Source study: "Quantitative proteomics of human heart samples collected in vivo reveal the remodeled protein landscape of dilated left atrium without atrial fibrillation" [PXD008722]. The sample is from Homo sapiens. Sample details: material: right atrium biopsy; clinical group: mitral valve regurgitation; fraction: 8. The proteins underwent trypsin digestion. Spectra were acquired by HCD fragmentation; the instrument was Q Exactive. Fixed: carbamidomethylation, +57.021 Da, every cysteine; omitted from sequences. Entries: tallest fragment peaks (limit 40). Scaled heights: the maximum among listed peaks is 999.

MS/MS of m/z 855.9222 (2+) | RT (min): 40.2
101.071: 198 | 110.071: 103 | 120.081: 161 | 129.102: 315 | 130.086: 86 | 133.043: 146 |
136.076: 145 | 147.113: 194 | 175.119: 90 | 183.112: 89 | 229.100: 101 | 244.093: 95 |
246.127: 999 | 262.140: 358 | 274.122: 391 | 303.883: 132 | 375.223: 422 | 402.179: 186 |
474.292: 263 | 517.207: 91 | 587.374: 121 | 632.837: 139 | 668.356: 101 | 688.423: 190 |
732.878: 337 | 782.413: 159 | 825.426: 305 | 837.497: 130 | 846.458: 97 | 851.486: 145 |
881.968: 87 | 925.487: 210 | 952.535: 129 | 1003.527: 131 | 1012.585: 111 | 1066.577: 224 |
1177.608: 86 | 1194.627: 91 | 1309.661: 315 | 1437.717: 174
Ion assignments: 246.127 [a2], 375.223 [y3], 274.122 [b2], 262.140 [y2], 1309.661 [y11], 129.102 [y1-H2O], 474.292 [y4], 1066.577 [y9], 101.071 [Imm-Q], 147.113 [y1], 688.423 [y6], 402.179 [b3], 1437.717 [y12], 133.043 [a1], 851.486 [y7], 136.076 [Imm-Y], 952.535 [y8], 587.374 [y5], 244.093 [int. QD], 517.207 [b4], 1194.627 [y10], 1177.608 [y10-NH3], 130.086 [y1-NH3]
Possible sequences: {"CLQDQNTYTLVIDK": 0.99}
Precursor mass error: +0.2 ppm; Explained intensity: 68%; Backbone bonds with an ion: 12 of 13; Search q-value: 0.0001; Protein: Titin (TTN, Q8WZ42); Species: Homo sapiens; Order not shown by the fragments: C1-L2